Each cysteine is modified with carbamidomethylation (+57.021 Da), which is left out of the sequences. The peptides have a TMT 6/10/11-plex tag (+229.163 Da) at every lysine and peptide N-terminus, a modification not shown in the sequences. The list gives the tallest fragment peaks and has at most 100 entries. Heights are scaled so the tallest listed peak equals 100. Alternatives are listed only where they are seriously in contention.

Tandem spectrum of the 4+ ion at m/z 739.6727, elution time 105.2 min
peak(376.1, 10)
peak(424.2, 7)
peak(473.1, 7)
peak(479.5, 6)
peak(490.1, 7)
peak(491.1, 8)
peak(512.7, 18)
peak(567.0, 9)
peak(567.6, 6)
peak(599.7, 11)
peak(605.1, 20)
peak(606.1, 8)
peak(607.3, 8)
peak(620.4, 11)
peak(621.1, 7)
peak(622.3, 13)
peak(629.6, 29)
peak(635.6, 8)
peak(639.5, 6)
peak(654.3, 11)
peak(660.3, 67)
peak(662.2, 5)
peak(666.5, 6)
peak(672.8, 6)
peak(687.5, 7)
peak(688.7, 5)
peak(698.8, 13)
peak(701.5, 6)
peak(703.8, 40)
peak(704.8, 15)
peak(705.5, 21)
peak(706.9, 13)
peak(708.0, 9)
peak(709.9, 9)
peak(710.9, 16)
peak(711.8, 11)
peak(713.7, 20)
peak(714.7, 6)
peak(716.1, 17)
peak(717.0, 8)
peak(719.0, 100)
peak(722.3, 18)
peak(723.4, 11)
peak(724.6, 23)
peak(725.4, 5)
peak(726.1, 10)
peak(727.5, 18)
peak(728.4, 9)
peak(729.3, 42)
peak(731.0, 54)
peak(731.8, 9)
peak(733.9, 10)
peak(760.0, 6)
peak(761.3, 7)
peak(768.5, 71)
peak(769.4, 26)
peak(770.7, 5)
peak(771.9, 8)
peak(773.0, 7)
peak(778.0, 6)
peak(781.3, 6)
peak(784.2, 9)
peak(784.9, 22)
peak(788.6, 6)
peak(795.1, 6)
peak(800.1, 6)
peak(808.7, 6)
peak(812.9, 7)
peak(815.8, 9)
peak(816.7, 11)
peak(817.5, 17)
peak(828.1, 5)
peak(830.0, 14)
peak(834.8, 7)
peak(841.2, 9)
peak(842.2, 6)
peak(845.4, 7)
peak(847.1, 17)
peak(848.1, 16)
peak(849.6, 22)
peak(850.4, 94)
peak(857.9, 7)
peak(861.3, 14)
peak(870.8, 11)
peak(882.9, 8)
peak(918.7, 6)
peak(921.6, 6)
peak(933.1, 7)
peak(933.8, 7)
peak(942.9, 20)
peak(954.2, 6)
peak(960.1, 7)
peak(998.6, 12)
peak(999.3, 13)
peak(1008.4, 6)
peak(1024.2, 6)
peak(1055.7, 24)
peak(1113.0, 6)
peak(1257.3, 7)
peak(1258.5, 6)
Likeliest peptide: ARPVVTVNAGLEVYPSILNQDNK
ID confidence: 0.90
Other possibilities: nothing close
Modifications: only the fixed ones | Molecular formula: C126[13C]8H221N33[15N]2O39 | Intensity explained: 23% | Bonds covered: 6 of 22 | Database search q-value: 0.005 | Precursor neutral mass: 2954.662 Da | Residues whose order the peaks leave open: A1-L11, P15-I17, L18-N22
Annotated peaks:
b12(2+)	719.0
b14(2+)	850.4
b13(2+)	768.5
y9(2+)	629.6
b17(2+)	998.6
b11(2+)	654.3
y1	376.1

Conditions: The biological material was derived from Mus musculus. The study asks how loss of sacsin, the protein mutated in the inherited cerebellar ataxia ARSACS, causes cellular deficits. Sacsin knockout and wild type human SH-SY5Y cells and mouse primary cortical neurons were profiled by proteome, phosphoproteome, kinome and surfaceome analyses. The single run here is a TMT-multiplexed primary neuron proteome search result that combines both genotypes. Peptides were generated by digestion with trypsin. How were the ions fragmented? By CID. Low-resolution MS/MS; allow 0.5 m/z on fragment masses.